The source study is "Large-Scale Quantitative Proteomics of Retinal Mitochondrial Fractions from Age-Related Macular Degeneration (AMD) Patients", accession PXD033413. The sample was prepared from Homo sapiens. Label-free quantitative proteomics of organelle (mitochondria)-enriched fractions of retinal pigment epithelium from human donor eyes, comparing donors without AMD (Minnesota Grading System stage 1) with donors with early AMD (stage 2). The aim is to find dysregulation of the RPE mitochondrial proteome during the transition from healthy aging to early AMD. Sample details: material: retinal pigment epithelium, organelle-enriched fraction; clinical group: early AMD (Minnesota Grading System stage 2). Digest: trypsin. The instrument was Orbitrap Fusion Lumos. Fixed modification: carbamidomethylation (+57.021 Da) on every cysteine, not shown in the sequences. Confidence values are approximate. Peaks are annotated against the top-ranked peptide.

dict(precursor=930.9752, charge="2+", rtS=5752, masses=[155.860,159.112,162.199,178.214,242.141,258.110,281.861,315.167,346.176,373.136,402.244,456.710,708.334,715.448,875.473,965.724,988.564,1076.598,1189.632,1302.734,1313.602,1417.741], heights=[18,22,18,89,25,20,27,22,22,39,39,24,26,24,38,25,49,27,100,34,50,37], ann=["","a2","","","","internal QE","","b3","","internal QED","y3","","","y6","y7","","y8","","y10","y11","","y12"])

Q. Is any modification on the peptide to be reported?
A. No modification to report.

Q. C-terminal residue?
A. R, arginine.

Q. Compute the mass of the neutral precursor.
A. The value is 1859.936 Da, the product of (m/z − 1.00728) and 2.

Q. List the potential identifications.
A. SVQEDINSLCLTVVQR [high, 99%]

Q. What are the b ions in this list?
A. b3.

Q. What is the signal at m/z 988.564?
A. m/z 988.564, ion y8, the last 8 residues (LCLTVVQR), charge 1+.

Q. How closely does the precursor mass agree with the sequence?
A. Since the calculated m/z is 930.9778, the error works out to -2.8 ppm.

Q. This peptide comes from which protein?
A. Hydroxymethylglutaryl-CoA synthase, mitochondrial (HMGCS2, P54868), residues 97 to 112.